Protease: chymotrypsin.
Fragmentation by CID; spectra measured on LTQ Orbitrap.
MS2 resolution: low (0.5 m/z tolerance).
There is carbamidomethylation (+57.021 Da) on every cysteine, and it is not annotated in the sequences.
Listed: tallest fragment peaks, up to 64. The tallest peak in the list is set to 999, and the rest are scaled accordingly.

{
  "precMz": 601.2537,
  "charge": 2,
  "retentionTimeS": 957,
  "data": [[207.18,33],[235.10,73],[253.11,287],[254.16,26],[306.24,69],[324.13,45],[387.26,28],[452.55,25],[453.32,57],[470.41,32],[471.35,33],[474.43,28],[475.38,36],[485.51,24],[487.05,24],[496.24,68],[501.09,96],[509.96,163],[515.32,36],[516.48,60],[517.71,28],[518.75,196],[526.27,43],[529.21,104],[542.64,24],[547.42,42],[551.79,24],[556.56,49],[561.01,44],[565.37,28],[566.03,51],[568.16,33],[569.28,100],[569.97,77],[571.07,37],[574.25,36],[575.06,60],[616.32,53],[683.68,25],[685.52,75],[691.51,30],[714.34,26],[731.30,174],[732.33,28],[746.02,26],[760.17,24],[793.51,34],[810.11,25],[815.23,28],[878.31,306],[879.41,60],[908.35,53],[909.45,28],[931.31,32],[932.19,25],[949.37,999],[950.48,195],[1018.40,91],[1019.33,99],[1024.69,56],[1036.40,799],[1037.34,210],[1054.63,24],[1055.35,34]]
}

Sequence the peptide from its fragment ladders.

Given a precursor m/z of 601.2537 and a charge of 2+, the neutral mass equals 1200.493 Da.

y series read C-terminus first; origin at water plus a proton (19.018):
y2 253.11: +234.09 = perhaps A + Y, or F + S, or H + P, or M(+15.99) + S (order unknown)
y3 324.13: +71.02 = A
y4 471.35: +147.22 = F
y(n) 815.23: +343.88 = a stretch of undetermined residues
Beyond the last y ion, up to the whole peptide (MH+): 386.27 = a stretch of undetermined residues

b fragments, read from the N-terminus, starting with one proton (1.007):
b(n) 387.26: +386.25 = a stretch of undetermined residues
b(n) 501.09: +113.83 = N
b(n) 616.32: +115.23 = D
b(n) 731.30: +114.98 = D
b(n) 878.31: +147.01 = F
b(n) 949.37: +71.06 = A
b(n) 1036.40: +87.03 = S
From the last b ion up to MH+ less water: 147.09 = F

From these steps alone: [gap 386.25]NDDFASF.

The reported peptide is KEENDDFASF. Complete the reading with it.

The gap of 386.25 is KEE, calculated 386.180.
Whole peptide: calculated 1200.493 Da, measured 1200.493.

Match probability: 99%
What each peak is: 235.10 -> y2-H2O, 253.11 -> y2, 324.13 -> y3, 387.26 -> b3, 471.35 -> y4, 501.09 -> b4, 518.75 -> b9++, 568.16 -> y5-H2O, 616.32 -> b5, 714.34 -> b6-NH3, 731.30 -> b6, 732.33 -> b6 isotope, 815.23 -> y7, 878.31 -> b7, 879.41 -> b7 isotope, 931.31 -> b8-H2O, 949.37 -> b8, 950.48 -> b8 isotope, 1018.40 -> b9-H2O, 1019.33 -> b9-NH3, 1036.40 -> b9, 1037.34 -> b9 isotope, 1055.35 -> y9-H2O